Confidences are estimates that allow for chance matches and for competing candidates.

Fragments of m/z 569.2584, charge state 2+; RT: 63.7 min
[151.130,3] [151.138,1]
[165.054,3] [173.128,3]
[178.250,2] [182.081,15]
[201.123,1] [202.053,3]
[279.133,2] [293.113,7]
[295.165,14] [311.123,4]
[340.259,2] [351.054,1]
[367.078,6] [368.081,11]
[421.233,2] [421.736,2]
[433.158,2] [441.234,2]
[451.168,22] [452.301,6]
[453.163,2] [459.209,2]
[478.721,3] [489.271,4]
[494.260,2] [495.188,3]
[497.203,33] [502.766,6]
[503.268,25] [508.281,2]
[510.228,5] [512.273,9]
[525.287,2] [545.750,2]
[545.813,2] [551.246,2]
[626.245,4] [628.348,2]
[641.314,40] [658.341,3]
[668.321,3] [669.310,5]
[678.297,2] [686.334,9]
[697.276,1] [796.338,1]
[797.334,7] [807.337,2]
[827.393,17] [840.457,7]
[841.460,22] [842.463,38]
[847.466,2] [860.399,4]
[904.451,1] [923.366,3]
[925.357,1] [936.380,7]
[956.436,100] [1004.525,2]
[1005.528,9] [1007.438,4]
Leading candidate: LPTEAEWEY
Conf.: almost certain
Monoisotopic mass: 1136.5026 Da
Error: -0.3 ppm
Cleavages seen: 5 of 8
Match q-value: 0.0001
Source protein: Formylglycine-generating enzyme (SUMF1, Q8NBK3)
Order not shown by the fragments: L1-E4
Explained peaks: y1 = 182.081, y2-H2O = 293.113, y2 = 311.123, b4 = 441.234, b5-H2O = 494.260, y3 = 497.203, b5 = 512.273, y4 = 626.245, b6 = 641.314, y5 = 697.276, b7 = 827.393, b8 = 956.436

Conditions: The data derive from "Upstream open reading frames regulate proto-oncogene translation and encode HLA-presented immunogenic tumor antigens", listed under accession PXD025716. The sample material stems from Homo sapiens. Sample conditions: material: CD34-enriched hematopoietic progenitor cells from mobilized blood; clinical group: benign (no hematological malignancy); extract: HLA class I peptides (W6/32 immunoaffinity); method: nano-LC-MS/MS, Orbitrap Fusion Lumos, CID, positive. Note that the peptides were measured with no protease digestion. Fragmentation used: CID.